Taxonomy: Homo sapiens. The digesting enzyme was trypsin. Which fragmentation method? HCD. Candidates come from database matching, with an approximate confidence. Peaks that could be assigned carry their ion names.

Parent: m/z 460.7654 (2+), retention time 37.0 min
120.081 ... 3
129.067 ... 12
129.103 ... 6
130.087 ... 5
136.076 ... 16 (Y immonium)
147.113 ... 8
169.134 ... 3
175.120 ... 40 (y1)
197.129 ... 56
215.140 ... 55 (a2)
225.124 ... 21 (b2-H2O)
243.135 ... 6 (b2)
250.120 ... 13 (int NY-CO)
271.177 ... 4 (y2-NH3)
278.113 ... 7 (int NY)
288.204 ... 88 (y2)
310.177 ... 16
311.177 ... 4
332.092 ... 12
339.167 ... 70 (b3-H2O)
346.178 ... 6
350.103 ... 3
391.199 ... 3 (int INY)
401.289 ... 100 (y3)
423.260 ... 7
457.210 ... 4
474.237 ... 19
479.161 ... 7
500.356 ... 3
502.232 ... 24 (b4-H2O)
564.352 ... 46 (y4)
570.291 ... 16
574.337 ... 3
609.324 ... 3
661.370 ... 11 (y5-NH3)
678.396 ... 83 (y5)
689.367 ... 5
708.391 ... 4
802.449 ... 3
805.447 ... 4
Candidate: EINYILR
Conf.: 99%
Not ruled out: none close
Mods: none
Molecular formula: C42H69N11O12
Precursor mass error: +3.8 ppm
Matched intensity: 73%
Protein match: E3 ubiquitin-protein ligase HUWE1 (HUWE1, Q7Z6Z7)
Location: 1866-1872
Measured neutral mass: 919.516 Da